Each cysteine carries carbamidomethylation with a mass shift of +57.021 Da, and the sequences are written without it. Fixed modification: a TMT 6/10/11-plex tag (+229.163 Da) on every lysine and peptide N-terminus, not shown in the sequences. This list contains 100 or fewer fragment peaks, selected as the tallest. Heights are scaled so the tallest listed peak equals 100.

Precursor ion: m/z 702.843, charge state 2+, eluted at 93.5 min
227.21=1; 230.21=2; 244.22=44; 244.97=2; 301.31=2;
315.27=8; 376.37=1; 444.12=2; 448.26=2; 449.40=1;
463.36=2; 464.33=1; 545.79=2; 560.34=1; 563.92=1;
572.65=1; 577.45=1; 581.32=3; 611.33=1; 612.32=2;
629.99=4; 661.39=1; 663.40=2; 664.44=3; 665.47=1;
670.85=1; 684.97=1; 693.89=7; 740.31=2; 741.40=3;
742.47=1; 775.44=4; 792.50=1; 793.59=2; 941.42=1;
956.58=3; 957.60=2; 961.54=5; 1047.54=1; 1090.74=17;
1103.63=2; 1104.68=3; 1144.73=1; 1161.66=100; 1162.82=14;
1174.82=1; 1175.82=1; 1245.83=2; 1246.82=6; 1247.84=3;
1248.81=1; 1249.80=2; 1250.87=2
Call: QMATNWEAPQ
P(correct): 0.99
Runners-up: none
PTMs: only the fixed ones
Theoretical neutral mass: 1403.6706 Da
Bond coverage: 4 of 9
Order not fixed by the main ion series: Q1-N5, P9-Q10
Peak identities: 244.22 -> y2 | 315.27 -> y3 | 775.44 -> b5 | 961.54 -> b6 | 1090.74 -> b7 | 1161.66 -> b8 | 693.89 -> parent-H2O^2 | 1162.82 -> b8 isotope

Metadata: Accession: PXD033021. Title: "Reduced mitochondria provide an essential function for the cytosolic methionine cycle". The analysed material came from Paratrimastix pyriformis. The sample: material: cells; tmt channels: differential centrifugation subcellular fractions (LOPIT). For digestion, trypsin was used. Setup: Orbitrap Fusion, CID. Fragments were measured at unit resolution, so match them within 0.5 m/z.